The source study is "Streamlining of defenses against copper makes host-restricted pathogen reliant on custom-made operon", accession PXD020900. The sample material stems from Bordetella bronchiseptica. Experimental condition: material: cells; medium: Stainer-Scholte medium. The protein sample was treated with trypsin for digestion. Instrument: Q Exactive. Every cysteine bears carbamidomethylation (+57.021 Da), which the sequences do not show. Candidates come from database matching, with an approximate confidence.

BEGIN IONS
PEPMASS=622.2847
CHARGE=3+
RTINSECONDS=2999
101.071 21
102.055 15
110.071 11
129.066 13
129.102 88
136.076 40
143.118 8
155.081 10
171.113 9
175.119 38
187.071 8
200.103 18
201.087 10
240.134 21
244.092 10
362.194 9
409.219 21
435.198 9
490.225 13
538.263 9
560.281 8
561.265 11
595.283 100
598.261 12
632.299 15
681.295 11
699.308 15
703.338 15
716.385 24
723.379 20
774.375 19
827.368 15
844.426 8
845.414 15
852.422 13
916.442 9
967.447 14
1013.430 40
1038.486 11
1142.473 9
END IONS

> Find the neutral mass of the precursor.
1863.832 Da, which is the difference m/z − 1.00728 multiplied by 3.

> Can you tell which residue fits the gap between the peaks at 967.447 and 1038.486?
Taking the difference yields 71.039, in agreement with alanine (A), residue mass 71.037.

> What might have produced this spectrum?
YRDYTQADEKGEYAR (prob. 99%)

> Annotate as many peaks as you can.
y1 (175.119), y3 (409.219), y4 (538.263), y5 (595.283), y6 (723.379), y6++ (362.194), y7 (852.422), y8 (967.447), y9 (1038.486), b3 (435.198), b4 (598.261), b5 (699.308), b6 (827.368), b8 (1013.430), b9 (1142.473), b5-H2O (681.295), AD internal (187.071), Imm-Q (101.071), Imm-E (102.055), Imm-Y (136.076)
Looks chimeric with: GAAEAAAAAAGGNDK/2 at m/z 622.80, with b2 (129.066), b3 (200.103), y5 (490.225), y6 (561.265), y7 (632.299), y8 (703.338), y9 (774.375), y10 (845.414), y11 (916.442)